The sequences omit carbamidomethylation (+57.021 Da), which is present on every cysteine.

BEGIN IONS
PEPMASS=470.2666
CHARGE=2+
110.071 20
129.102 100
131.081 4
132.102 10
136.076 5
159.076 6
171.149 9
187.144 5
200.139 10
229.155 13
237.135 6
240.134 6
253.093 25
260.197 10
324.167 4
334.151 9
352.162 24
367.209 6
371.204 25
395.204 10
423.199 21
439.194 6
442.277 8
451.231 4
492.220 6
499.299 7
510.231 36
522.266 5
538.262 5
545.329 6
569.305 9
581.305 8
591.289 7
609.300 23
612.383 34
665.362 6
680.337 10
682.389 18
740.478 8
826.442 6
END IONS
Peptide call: ASVHDVAKL
Confidence: confident, 99%
Could also be: nothing close
Modified residues: none | Molecular formula: C41H70N12O13 | Theoretical neutral mass: 938.5185 Da | Error: +0.1 ppm | Backbone bonds with an ion: 7 of 8 | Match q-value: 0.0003 | From protein: U4/U6 small nuclear ribonucleoprotein Prp31 (prp-31, Q9N592) | Residues: 55-63 | Order taken from the database: A1-S2
What each peak is: 110.071 is immonium H | 131.081 is a2 | 132.102 is y1 | 159.076 is b2 | 240.134 is b3-H2O | 260.197 is y2 | 324.167 is internal SVH | 352.162 is internal VHD | 367.209 is a4 | 395.204 is b4 | 423.199 is internal HDVA | 439.194 is internal SVHD | 451.231 is internal VHDV | 492.220 is b5-H2O | 510.231 is b5 | 545.329 is y5 | 581.305 is a6 | 591.289 is b6-H2O | 609.300 is b6 | 665.362 is y6-NH3 | 680.337 is b7 | 682.389 is y6

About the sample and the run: Sample species: Caenorhabditis elegans. Sample conditions: strain: syp-4::ha(ie29); gfp::cosa-1(meIs8); genotype: HA-tagged SYP-4, GFP-tagged COSA-1; material: meiotic nuclei from germline; time: young adult (48 hours after L1); medium: peptone-enriched nematode growth medium with E. coli OP50; treatment: bait: anti-HA antibody (SYP-4::HA); extract: anti-HA immunoprecipitation, in-gel digestion. The peptides come from proteins digested with chymotrypsin.